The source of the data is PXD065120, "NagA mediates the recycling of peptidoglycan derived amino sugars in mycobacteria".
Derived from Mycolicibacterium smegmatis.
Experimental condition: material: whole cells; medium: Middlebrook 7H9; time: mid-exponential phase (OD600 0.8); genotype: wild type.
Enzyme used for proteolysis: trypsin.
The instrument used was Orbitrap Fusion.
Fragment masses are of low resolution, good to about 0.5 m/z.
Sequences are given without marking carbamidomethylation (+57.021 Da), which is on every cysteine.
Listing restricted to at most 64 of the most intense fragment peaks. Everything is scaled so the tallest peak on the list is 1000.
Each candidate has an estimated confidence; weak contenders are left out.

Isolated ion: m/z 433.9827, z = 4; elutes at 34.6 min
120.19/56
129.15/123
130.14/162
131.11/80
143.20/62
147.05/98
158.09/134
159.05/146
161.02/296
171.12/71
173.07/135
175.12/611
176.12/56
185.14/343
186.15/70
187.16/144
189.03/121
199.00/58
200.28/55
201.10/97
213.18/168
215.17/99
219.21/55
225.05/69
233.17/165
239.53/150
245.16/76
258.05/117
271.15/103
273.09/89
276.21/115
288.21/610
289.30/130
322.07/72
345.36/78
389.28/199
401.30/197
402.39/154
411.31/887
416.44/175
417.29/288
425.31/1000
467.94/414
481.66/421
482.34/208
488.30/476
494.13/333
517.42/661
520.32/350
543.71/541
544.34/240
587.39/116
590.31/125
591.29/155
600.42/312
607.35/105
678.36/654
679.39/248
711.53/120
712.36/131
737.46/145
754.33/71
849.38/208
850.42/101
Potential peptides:
  SSHRDEHLALVAELR (near certain)
Modifications: none; Chemical formula: C73H121N25O24; Theoretical neutral mass: 1731.9016 Da; Precursor error: +0.0 ppm; Matched intensity: 39%; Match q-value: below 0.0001; Protein match: Carboxyl transferase domain protein (MSMEG_4717, A0R1D9); Measured neutral mass: 1731.902 Da; Stretches of unproven order: S1-H3, R4-E6, L14-R15
Labelled peaks:
* 288.21 = y2
* 417.29 = y3
* 488.30 = y4
* 587.39 = y5
* 711.53 = y12 2+
* 712.36 = b6
* 849.38 = b7
* 425.31 = b7 2+
* 481.66 = b8 2+
* 517.42 = b9 2+
* 271.15 = y2-NH3
* 147.05 = a2
* 158.09 = y1-NH3 or b2-NH3
* 175.12 = y1 or b2
* 520.32 = y13 3+ or b14 3+
* 850.42 = b7 13C